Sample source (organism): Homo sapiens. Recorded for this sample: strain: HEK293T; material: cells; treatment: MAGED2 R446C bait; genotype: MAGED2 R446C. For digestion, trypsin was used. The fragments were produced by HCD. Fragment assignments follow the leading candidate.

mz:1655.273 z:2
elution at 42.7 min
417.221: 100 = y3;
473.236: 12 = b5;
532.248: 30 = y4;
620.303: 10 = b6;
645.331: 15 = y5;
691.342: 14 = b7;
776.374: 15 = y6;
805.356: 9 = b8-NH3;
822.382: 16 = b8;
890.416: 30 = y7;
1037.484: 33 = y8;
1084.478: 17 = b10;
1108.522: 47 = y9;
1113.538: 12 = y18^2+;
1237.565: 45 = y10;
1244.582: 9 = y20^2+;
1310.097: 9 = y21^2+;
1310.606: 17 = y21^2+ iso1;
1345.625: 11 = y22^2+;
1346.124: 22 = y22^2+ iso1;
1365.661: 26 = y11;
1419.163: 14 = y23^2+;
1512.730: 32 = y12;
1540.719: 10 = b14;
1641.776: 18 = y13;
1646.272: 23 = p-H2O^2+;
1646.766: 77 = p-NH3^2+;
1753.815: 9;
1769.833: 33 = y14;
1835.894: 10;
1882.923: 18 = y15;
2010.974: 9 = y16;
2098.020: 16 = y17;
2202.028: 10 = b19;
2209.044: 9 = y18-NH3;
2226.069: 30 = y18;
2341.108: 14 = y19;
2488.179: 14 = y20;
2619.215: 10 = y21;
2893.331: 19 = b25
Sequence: ATSNVFAMFDQSQIQEFKEAFNMIDQNR, 99%
Modifications: none | Theoretical neutral mass: 3308.5230 Da | Precursor neutral mass: 3308.531 Da | Stretches of unproven order: A1-V5, Q26-R28